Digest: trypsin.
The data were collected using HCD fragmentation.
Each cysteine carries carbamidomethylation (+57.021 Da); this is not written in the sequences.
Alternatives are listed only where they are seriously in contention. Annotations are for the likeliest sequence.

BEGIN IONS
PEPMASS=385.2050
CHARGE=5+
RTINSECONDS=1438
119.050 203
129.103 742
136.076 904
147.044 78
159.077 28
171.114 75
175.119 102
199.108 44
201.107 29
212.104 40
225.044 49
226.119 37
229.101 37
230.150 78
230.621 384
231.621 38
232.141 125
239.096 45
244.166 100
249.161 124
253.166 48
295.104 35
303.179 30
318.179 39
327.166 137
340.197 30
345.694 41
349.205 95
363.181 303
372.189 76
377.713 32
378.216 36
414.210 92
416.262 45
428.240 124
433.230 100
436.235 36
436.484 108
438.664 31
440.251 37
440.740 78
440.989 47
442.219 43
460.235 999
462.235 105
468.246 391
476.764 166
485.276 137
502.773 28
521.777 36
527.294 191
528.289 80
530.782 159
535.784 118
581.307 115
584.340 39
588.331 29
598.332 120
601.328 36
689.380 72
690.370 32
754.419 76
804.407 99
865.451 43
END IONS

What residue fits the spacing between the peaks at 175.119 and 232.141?
The gap equals 57.022 and corresponds to glycine (G), which has a residue mass of 57.021.

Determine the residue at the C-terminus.
Arginine (R).

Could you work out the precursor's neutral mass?
The calculation (m/z − 1.00728) × 5 returns 1920.989 Da.

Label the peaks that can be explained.
175.119 is y1 +R, 232.141 is y2 +G, 363.181 is y3 +M, 460.235 is y4 +P, 230.621 is y4^2, 588.331 is y5 +K, 689.380 is y6 +T, 804.407 is y7 +D, 530.782 is y10^2 +GAK, 581.307 is y11^2 +T, 521.777 is y10-H2O^2, 865.451 is b16-H2O^2, 249.161 is a2, 159.077 is TG internal, 201.107 is PM-CO internal, 229.101 is PM internal, 230.150 is TK internal, 372.189 is GAKD internal, 414.210 is REQ internal, 527.294 is LREQ internal, 136.076 is imm(Y)

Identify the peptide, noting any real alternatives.
#1 YLREQATGAKDTKPMGR - near certain

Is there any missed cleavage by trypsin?
2 left uncut: after R3 and K10.

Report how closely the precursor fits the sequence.
With a calculated m/z of 385.2041, the error comes to +2.4 ppm.

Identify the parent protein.
Induced myeloid leukemia cell differentiation protein Mcl-1 (MCL1, Q07820), residues 185 to 201.